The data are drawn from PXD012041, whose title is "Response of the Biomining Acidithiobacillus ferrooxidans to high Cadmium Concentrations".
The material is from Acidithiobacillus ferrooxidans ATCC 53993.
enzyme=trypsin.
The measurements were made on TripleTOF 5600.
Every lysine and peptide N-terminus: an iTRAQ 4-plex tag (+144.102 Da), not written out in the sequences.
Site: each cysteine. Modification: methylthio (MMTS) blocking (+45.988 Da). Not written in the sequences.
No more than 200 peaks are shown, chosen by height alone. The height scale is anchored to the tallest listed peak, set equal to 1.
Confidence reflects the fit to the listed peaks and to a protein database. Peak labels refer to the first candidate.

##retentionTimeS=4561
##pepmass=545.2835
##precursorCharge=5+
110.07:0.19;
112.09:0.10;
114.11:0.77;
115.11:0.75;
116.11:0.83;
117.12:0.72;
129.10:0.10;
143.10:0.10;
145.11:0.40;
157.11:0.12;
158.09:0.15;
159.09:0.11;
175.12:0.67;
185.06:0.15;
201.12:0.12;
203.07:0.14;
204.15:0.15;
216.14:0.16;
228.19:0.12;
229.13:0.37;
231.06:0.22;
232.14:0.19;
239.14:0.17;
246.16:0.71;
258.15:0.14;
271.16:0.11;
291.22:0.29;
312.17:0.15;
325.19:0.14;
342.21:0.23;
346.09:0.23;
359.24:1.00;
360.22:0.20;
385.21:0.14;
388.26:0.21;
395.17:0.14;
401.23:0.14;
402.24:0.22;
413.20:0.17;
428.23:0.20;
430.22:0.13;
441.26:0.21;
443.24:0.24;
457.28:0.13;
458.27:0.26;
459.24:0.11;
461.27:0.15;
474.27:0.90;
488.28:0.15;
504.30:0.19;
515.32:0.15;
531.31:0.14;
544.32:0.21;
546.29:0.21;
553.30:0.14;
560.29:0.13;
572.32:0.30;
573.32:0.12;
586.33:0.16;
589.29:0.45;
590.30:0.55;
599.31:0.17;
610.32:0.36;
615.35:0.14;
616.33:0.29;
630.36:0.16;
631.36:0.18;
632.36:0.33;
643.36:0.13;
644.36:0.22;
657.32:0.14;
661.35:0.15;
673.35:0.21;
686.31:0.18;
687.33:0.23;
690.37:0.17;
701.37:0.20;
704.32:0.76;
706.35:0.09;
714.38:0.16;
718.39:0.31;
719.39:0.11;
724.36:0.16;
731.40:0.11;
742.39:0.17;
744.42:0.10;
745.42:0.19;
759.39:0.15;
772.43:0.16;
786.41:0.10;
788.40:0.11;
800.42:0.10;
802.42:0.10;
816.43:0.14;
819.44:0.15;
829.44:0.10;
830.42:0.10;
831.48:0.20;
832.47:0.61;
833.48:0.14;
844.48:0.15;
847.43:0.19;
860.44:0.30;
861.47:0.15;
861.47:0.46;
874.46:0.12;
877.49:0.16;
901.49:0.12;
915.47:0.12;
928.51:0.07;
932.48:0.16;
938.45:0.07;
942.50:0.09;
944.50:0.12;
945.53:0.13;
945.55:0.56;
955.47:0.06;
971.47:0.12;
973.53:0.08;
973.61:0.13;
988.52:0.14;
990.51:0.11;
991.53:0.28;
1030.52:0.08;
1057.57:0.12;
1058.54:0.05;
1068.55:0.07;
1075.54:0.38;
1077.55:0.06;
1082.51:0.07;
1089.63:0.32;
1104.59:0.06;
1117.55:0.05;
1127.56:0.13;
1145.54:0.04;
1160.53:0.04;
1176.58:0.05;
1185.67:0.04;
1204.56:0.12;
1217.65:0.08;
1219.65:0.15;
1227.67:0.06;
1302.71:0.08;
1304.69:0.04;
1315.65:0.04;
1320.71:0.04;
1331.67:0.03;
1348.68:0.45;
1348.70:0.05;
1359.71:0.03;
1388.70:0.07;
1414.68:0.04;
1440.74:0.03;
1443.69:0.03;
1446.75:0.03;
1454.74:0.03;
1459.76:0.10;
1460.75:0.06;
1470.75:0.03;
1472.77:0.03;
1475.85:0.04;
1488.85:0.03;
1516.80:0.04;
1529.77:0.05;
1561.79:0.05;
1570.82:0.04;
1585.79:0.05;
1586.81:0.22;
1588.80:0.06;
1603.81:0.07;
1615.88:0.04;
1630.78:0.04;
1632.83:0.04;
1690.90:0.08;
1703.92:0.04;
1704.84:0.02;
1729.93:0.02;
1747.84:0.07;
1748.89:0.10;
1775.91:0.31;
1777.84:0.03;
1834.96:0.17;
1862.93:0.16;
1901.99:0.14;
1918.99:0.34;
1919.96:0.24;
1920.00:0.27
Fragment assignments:
y3 359.24
y4 474.27
reporter 116.11
reporter 114.11
y6 704.32
reporter 115.11
reporter 117.12
y2 246.16
y1 175.12
y5 589.29
b9 1348.68
whole tag 145.11
y2-NH3 229.13
b8 2+ 610.32
b13 1775.91
b6 991.53
b15 1919.96
b3-H2O 443.24
int(DDD) 346.09
y3-NH3 342.21
b11-NH3 1586.81
b1 232.14
int(QTEK) 631.36
y6-H2O 686.31
int(KELD) 630.36
b14 1862.93
y1-NH3 158.09
a1 204.15
b5-H2O 844.48
b8 1219.65
b15-H2O 1901.99
y20 3+ 788.40
b11 2+ 802.42
b12-NH3 2+ 829.44
b6-H2O 973.53
b7 1104.59
b17-H2O 2+ 1058.54
b9-NH3 1331.67
Peptide candidates:
1. SQTEKELDEVRATSGVDDDLAR, firm, 99%
PTMs: only the fixed ones
Elemental formula: C106[13C]6H188N32[15N]2O44
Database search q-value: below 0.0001
From protein: PspA/IM30 family protein (DN052_15695, A0A2W1KBP1)
Species: Acidithiobacillus ferrooxidans
Observed mass: 2721.381 Da